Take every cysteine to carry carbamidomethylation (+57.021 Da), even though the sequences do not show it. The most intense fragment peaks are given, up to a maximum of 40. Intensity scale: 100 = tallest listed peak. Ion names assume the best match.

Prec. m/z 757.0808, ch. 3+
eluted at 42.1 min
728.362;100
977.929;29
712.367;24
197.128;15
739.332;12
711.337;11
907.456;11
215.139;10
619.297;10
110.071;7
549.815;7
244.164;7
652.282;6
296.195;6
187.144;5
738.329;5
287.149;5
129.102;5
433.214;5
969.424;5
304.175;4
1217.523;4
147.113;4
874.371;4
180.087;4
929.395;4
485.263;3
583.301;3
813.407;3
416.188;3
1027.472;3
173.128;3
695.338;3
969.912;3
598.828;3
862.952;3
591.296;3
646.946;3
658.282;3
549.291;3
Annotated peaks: {"immonium H": 110.071, "y(1)-H2O": 129.102, "y(1)": 147.113, "y(2)": 244.164, "b(8)²⁺": 485.263, "b(9)²⁺": 549.291, "b(10)²⁺": 598.828, "b(15)-H2O²⁺": 813.407, "b(17)²⁺": 907.456}
Best candidate: RLNTLAHYQVTDGSSVALVPK (90%)
Elemental formula: C100H165N29O31
Calculated monoisotopic mass: 2268.2226 Da
Error: -0.9 ppm
Bonds covered: 6 of 20
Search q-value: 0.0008
Observed mass: 2268.221 Da
Order not fixed by the main ion series: R1-Y8, T11-A17, L18-V19

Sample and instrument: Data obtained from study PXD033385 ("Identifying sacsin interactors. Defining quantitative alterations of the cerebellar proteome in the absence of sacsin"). Species listed for the study: Homo sapiens and Mus musculus. Experimental condition: strain: C57BL/6; material: cerebellum; genotype: wild type; extract: whole tissue lysate (8 M urea); method: Orbitrap Exploris 480. The proteins underwent trypsin digestion. Fragmentation type: HCD.